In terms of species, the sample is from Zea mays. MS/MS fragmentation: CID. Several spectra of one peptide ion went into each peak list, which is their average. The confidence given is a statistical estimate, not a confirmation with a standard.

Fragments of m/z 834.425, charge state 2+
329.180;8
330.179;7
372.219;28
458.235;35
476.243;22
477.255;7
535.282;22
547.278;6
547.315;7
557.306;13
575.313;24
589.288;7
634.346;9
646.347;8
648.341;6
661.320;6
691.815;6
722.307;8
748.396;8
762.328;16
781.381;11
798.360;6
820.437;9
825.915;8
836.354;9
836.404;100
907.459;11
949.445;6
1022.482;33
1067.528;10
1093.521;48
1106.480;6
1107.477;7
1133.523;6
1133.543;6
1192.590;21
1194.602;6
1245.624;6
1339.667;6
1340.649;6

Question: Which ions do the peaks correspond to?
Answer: 372.219 -> y4, 535.282 -> y5 +Y, 634.346 -> y6 +V, 820.437 -> y7 +W, 907.459 -> y8 +S, 1022.482 -> y9 +N(+0.98), 1093.521 -> y10 +A, 1192.590 -> y11 +V, 1339.667 -> y12 +F, 329.180 -> b4, 476.243 -> b5 +F, 575.313 -> b6 +V, 646.347 -> b7 +A, 1133.543 -> b11, 661.320 -> y12-H2O++, 458.235 -> b5-H2O, 557.306 -> b6-H2O, 547.315 -> a6, 825.915 -> parent-NH3++, 1340.649 -> y12 13C

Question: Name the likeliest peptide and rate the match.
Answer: GAVTFVAN(+0.98)SWVYPAGK (confidence 0.99)